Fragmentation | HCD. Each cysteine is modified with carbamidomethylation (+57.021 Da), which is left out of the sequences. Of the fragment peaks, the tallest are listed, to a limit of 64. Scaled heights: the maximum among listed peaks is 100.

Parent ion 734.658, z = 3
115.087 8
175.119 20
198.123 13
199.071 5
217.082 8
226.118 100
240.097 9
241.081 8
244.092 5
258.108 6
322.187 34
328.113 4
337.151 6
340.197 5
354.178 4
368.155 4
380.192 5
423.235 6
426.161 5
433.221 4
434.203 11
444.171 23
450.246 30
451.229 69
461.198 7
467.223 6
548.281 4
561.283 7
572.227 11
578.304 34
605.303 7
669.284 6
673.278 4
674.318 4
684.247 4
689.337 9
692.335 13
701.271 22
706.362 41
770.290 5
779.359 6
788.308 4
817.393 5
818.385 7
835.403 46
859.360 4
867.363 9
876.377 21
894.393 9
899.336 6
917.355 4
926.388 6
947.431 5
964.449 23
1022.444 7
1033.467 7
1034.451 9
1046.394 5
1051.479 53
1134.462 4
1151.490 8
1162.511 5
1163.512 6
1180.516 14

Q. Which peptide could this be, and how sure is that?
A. PQPQPGSSDQESEEQQQFR
Chance of being right: 99%

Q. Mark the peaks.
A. y1+ (175.119); a2+ (198.123); ES-H2O internal (199.071); ES internal (217.082); b2+ (226.118); QE-H2O internal (240.097); DQ internal (244.092); QE internal (258.108); y2+ (322.187); QPQ internal (354.178); PQPG internal (380.192); a4+ (423.235); b4-H2O+ (433.221); b4-NH3+ (434.203); PGSSD internal (444.171); y3+ (450.246); b4+ (451.229); PQPGS internal (467.223); b5+ (548.281); y4-NH3+ (561.283); PGSSDQ internal (572.227); y4+ (578.304); b6+ (605.303); b7-H2O+ (674.318); y5-NH3+ (689.337); b7+ (692.335); y5+ (706.362); b8+ (779.359); y6-H2O+ (817.393); y6-NH3+ (818.385); y6+ (835.403); y15-H2O++ (867.363); y15++ (876.377); b9+ (894.393); y7+ (964.449); b10+ (1022.444); y8-H2O+ (1033.467); y8-NH3+ (1034.451); y8+ (1051.479); b11-NH3+ (1134.462); b11+ (1151.490); y9-H2O+ (1162.511); y9-H2O+ isotope (1163.512); y9+ (1180.516)

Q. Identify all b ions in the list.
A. b2, b4, b5, b6, b7, b8, b9, b10 and b11.

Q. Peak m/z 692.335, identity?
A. m/z 692.335 is labelled b7+, which refers to the first 7 residues (PQPQPGS), charge 1+.